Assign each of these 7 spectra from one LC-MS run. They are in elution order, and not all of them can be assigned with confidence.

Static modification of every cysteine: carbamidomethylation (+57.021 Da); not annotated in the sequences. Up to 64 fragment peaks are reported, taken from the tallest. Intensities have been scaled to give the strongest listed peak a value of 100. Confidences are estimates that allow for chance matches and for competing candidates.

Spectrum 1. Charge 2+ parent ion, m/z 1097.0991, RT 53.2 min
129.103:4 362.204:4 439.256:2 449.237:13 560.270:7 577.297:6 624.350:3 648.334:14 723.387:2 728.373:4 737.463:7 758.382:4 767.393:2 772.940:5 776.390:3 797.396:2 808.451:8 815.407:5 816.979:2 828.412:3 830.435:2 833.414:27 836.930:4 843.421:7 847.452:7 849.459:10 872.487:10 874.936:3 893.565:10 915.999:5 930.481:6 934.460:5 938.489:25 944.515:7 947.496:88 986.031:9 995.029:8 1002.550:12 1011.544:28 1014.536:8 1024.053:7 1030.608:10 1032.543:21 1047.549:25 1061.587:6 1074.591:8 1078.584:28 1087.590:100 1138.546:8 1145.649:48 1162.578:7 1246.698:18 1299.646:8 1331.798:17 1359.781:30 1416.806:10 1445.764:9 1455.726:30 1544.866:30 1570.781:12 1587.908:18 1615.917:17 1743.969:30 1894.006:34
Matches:
1. GIKPILDRHDTIGQAQSGTGK isolated at M+1 [99%]
Theoretical neutral mass: 2191.1709 Da; Cleavages seen: 16 of 20; Species: Toxoplasma gondii; Observed mass: 2192.184 Da (M+1 peak); Order not fixed by the main ion series: G1-I2, P4-L6, G20-K21
Explained peaks:
362.204: y4
449.237: y5
577.297: y6
648.334: y7
776.390: y8
833.414: y9
1047.549: y11
1162.578: y12
1299.646: y13
1455.726: y14
728.373: y14(2+)
1570.781: y15
1894.006: y18
947.496: y18(2+)
1011.544: y19(2+)
737.463: b7
893.565: b8
1030.608: b9
1145.649: b10
1246.698: b11
1359.781: b12
1416.806: b13
1544.866: b14
772.940: b14(2+)
1615.917: b15
808.451: b15(2+)
1743.969: b16
872.487: b16(2+)
915.999: b17(2+)
944.515: b18(2+)
995.029: b19(2+)
129.103: y1-H2O
560.270: y6-NH3
758.382: y8-H2O
815.407: y9-H2O
938.489: y18-H2O(2+)
1002.550: y19-H2O(2+)
986.031: b19-H2O(2+)
1014.536: b20-H2O(2+)
1587.908: a15
1087.590: p-H2O(2+)
439.256: int. PILD

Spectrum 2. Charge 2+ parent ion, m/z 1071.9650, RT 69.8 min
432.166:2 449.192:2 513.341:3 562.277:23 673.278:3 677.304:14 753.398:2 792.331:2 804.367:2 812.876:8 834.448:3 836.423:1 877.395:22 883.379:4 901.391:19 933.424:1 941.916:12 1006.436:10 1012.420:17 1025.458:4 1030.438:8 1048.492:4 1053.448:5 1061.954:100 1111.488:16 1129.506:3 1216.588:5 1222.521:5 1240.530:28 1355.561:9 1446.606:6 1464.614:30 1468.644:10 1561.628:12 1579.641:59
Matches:
1. EEEERLDEVGYDDIGGCR isolated at M+2 [99%]
Theoretical neutral mass: 2139.9015 Da; Cleavages seen: 13 of 17; Observed mass: 2141.915 Da (M+2 peak); Order not fixed by the main ion series: G10-Y11, G15-R18
Explained peaks:
449.192: y4
562.277: y5
677.304: y6
792.331: y7
1012.420: y9
1111.488: y10
1240.530: y11
1355.561: y12
1468.644: y13
812.876: y14(2+)
877.395: y15(2+)
941.916: y16(2+)
1006.436: y17(2+)
673.278: b5
901.391: b7
1030.438: b8
1129.506: b9
1464.614: b12
1579.641: b13
432.166: y4-NH3
1222.521: y11-H2O
804.367: y14-NH3(2+)
883.379: b7-H2O
1446.606: b12-H2O
1561.628: b13-H2O
1061.954: p-H2O(2+)

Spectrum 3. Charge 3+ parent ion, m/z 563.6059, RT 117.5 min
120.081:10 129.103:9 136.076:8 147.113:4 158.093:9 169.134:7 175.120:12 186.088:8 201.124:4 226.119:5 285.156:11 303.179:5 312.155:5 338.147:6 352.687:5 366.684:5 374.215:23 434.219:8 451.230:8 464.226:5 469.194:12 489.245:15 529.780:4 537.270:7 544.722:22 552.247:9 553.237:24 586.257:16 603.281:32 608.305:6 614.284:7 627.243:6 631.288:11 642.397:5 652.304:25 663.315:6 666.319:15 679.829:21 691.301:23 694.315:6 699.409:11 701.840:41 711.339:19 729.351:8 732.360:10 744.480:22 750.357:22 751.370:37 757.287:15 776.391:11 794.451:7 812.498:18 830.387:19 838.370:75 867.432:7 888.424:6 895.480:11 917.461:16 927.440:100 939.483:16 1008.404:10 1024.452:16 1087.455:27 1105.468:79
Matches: no confident match
Observed mass: 1687.796 Da

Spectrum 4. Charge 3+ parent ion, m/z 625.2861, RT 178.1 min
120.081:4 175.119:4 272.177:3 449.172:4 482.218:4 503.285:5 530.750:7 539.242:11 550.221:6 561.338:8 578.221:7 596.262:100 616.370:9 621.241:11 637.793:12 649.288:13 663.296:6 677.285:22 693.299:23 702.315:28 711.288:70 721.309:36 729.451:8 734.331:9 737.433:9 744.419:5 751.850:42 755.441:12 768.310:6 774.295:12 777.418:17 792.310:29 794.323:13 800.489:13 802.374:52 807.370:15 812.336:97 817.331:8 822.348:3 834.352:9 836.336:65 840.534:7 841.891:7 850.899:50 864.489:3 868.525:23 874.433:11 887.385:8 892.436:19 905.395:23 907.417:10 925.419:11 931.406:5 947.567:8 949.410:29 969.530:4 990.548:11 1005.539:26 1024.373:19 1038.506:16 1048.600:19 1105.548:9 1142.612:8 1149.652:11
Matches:
1. GNPTVEVDLLTDGGCFR with an aluminium ion in place of three protons (+23.958 Da); the site is not settled [90%]
Species: Toxoplasma gondii; Observed mass: 1872.836 Da
Explained peaks:
175.119: y1
482.218: y3
539.242: y4
596.262: y5
711.288: y6
812.336: y7
925.419: y8
1038.506: y9
721.309: b7
836.336: b8
949.410: b9
794.323: y7-H2O
907.417: y8-H2O
931.406: b9-H2O
120.081: imm. F

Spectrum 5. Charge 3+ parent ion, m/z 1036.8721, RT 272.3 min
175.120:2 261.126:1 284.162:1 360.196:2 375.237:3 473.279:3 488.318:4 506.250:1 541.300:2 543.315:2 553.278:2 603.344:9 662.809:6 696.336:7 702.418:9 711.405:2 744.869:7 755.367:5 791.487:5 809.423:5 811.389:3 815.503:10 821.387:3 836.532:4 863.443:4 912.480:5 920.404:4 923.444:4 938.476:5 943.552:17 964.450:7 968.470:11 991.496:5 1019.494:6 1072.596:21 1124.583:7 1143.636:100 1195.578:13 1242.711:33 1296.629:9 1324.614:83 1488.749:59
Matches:
1. GRPAGAGLEEEGAEPSVSGLVAEQLVDITVR isolated at M+2 [90%]
Theoretical neutral mass: 3105.5942 Da; Cleavages seen: 14 of 30; Species: Toxoplasma gondii; Observed mass: 3107.594 Da (M+2 peak); Order not fixed by the main ion series: G1-E9, E11-A13, P15-L20, T29-V30
Explained peaks:
175.120: y1
375.237: y3
488.318: y4
603.344: y5
702.418: y6
815.503: y7
943.552: y8
1072.596: y9
1143.636: y10
1242.711: y11
809.423: b9
938.476: b10
1195.578: b13
1324.614: b14
662.809: b14(2+)
284.162: int. PSV
541.300: int. PSVSGL

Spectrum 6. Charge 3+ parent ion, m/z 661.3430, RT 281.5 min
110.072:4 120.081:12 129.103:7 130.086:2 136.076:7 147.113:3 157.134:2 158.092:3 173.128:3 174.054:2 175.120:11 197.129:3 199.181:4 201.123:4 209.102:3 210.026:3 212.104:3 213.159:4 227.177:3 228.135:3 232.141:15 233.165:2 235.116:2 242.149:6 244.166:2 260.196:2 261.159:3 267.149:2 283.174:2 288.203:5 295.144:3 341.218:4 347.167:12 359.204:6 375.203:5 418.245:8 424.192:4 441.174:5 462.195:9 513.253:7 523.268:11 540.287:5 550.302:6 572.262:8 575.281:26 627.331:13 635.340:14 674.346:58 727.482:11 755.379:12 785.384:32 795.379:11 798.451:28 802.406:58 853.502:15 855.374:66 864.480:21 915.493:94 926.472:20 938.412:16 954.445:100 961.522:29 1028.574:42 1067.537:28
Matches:
1. AHSQVW[Dioxidation]NVLLQVLDDGR [90%]
Theoretical neutral mass: 1981.0017 Da; Cleavages seen: 13 of 16; Species: Toxoplasma gondii; Observed mass: 1981.007 Da; Order not fixed by the main ion series: A1-H2, S3-Q4, W6-N7
Explained peaks:
175.120: y1
232.141: y2
347.167: y3
462.195: y4
575.281: y5
674.346: y6
802.406: y7
915.493: y8
1028.574: y9
209.102: b2
424.192: b4
523.268: b5
855.374: b7
954.445: b8
1067.537: b9
158.092: y1-NH3
785.384: y7-NH3
199.181: int. LL-CO
213.159: int. VL
227.177: int. LL
228.135: int. QV
242.149: int. LQ
341.218: int. LQV
110.072: imm. H

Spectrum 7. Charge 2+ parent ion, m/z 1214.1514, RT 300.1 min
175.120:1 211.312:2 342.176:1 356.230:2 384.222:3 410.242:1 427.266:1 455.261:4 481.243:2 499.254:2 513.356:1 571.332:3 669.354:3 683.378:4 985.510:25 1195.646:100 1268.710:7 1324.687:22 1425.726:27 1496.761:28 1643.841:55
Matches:
1. ALAGAALDVFATEPLPETSPLWR isolated at M+2 [99%]
Theoretical neutral mass: 2424.2689 Da; Cleavages seen: 11 of 22; Observed mass: 2426.288 Da (M+2 peak); Order not fixed by the main ion series: A1-A5, L7-D8, P14-L15, P16-S19, P20-W22
Explained peaks:
175.120: y1
571.332: y4
985.510: y8
1195.646: y10
1324.687: y11
1425.726: y12
1496.761: y13
1643.841: y14
384.222: b5
455.261: b6
683.378: b8
356.230: a5
427.266: a6

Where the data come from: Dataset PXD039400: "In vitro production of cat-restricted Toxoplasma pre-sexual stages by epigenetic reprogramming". Organisms in this study: Homo sapiens and Toxoplasma gondii RH. Recorded for this sample: strain: RH AP2XII-1 mAID / AP2XI-2 mAID; material: infected human foreskin fibroblast cells; genotype: AP2XII-1 and AP2XI-2 conditional double knockdown (auxin-inducible degron); treatment: indole-3-acetic acid (AP2 depletion); time: 48 h; medium: DMEM with 10% fetal bovine serum. Proteolysis: trypsin. What were the spectra measured on? Q Exactive HF.